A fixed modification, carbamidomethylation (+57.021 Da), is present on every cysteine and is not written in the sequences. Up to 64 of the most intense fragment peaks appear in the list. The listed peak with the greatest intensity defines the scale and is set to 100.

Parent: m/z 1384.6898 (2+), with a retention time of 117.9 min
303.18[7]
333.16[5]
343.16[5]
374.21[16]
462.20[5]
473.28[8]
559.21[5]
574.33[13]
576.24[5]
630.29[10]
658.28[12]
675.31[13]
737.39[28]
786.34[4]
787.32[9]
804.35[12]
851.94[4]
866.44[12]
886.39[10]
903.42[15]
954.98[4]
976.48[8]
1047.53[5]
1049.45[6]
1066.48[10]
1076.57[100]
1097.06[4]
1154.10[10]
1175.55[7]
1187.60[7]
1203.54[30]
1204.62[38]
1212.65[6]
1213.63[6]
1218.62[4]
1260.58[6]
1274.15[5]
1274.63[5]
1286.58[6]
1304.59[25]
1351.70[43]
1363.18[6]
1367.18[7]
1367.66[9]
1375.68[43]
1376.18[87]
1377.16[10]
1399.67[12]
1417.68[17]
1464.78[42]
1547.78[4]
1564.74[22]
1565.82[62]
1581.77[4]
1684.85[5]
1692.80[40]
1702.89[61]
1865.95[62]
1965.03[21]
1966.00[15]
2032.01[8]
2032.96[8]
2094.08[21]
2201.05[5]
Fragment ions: 303.18 y2 +QR; 374.21 y3 +A; 473.28 y4 +V; 574.33 y5 +T; 737.39 y6 +Y; 866.44 y7 +E; 1076.57 y9 +PL; 1204.62 y10 +Q; 1351.70 y11 +F; 1464.78 y12 +L; 1565.82 y13 +T; 1702.89 y14 +H; 851.94 y14++; 1865.95 y15 +Y; 1965.03 y16 +V; 2094.08 y17 +E; 1047.53 y17++; 1097.06 y18++ +V; 1154.10 y19++ +N; 1218.62 y20++ +E; 333.16 b3 +FGQ; 462.20 b4 +E; 576.24 b5 +N; 675.31 b6 +V; 804.35 b7 +E; 903.42 b8 +V; 1066.48 b9 +Y; 1203.54 b10 +H; 1304.59 b11 +T; 1417.68 b12 +L; 1564.74 b13 +F; 1692.80 b14 +Q; 1187.60 y10-NH3; 559.21 b5-NH3; 658.28 b6-NH3; 786.34 b7-H2O; 787.32 b7-NH3; 886.39 b8-NH3; 1049.45 b9-NH3; 1286.58 b11-H2O; 1399.67 b12-H2O; 1175.55 a10; 1375.68 prec-H2O++; 1376.18 prec-NH3++; 343.16 int ENV
Best candidate: FGQENVEVYHTLFQPLEYTVAQR (confident, 99%)
Intensity explained: 88% | Bond coverage: 18 of 22 | Taxon: Nematostella vectensis | Order taken from the database: F1-Q3, P15-L16, Q22-R23

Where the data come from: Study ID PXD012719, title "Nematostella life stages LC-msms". Species of origin: Nematostella vectensis. Eggs dejellied with cysteine; lysis in 8 M urea/ammonium bicarbonate, DTT/iodoacetamide, trypsin digestion, C18 StageTip desalting; nanoUHPLC 180-min gradient on 50 cm PepMap C18, Q Exactive Plus, data-dependent top-15 HCD. Digest: trypsin. Fragmentation technique: HCD.